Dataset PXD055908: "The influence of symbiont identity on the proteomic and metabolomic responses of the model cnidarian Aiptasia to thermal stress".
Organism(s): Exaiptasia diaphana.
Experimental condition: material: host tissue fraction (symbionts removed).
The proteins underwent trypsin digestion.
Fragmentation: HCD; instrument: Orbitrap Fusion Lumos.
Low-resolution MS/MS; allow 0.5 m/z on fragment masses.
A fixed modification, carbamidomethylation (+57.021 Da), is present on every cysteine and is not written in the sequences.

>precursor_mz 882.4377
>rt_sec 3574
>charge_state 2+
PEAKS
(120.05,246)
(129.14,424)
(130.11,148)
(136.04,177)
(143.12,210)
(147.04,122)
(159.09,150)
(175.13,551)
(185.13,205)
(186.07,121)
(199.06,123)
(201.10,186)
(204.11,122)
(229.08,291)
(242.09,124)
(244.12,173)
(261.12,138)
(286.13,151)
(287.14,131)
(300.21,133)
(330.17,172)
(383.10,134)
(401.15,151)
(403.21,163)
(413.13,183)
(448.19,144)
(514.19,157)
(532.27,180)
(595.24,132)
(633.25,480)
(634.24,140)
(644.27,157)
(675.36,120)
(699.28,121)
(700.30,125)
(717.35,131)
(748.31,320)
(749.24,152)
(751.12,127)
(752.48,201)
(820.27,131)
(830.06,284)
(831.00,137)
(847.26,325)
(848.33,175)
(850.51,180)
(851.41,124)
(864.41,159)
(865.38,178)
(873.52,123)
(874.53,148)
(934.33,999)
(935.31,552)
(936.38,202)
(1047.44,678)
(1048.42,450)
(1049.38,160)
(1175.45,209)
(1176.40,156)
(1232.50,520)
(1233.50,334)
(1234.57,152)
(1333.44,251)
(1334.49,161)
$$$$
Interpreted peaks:
  175.13 y1
  201.10 a2
  229.08 b2
  330.17 b3
  403.21 y3
  413.13 b4-H2O
  514.19 b5-H2O or y4-H2O
  532.27 y4 or b5
  633.25 y5
  634.24 y5 iso1
  699.28 b7-H2O
  700.30 b7-NH3
  717.35 b7
  748.31 y6
  749.24 y6 iso1
  847.26 y7
  848.33 y7 iso1
  873.52 prec-H2O++
  934.33 y8
  935.31 y8 iso1
  1047.44 y9
  1048.42 y9 iso1
  1175.45 y10
  1176.40 y10 iso1
  1232.50 y11
  1233.50 y11 iso1
  1333.44 y12
  1334.49 y12 iso1
Putative peptide: IDTTTGQLSVDTELDR, 0.99
Modified residues: none | Molecular formula: C72H122N20O31 | Precursor mass error: +1.3 ppm | Matched intensity: 58% | Bond coverage: 12 of 15 | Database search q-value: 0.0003 | Protein match: Uncharacterized protein (A0A913X7I8) | Protein's organism: Exaiptasia diaphana | Order not fixed by the main ion series: I1-D2, T12-E13, L14-D15